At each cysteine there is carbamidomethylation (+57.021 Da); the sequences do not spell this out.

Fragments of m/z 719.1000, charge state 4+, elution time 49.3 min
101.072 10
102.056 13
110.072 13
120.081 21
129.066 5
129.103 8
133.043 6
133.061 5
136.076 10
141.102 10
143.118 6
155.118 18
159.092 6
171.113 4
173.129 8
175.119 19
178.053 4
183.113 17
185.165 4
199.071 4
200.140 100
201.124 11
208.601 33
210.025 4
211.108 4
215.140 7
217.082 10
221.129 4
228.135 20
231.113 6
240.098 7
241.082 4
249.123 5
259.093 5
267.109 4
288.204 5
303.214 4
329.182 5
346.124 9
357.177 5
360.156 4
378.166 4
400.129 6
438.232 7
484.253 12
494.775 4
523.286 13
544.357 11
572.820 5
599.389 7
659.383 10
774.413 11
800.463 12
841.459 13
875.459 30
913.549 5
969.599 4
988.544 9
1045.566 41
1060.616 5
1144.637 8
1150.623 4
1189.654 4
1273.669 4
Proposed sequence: NIEQCLEHFNVSEEVGLTDDQIKR
P(correct): 0.99
Modifications: only the fixed ones
Calculated monoisotopic mass: 2872.3661 Da
Matched intensity: 63%
Order not fixed by the main ion series: N1-I2, Q4-E13, Q21-I22
Peak annotations:
- 101.072: imm(Q)
- 102.056: imm(E)
- 110.072: imm(H)
- 120.081: imm(F)
- 133.043: imm(C(cam))
- 143.118: int. GL-CO
- 171.113: int. GL
- 175.119: y1+
- 199.071: int. SE-H2O
- 200.140: a2+
- 211.108: b2-NH3+
- 215.140: int. LT
- 217.082: int. SE
- 228.135: b2+
- 241.082: int. EE-H2O
- 259.093: int. EE
- 267.109: int. EH
- 303.214: y2+
- 329.182: a3+
- 346.124: int. SEE
- 357.177: b3+
- 438.232: y7++
- 494.775: y8++
- 523.286: y9++
- 544.357: y4+
- 572.820: y10++
- 659.383: y5+
- 774.413: y6+
- 875.459: y7+
- 988.544: y8+
- 1045.566: y9+
- 1144.637: y10+
- 1273.669: y11+

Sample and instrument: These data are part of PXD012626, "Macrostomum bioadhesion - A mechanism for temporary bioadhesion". The origin of the sample is Macrostomum lignano. Experimental condition: strain: DV1; material: tail tissue; extract: deglycosylated. Enzyme: trypsin. Instrument: Q Exactive, HCD.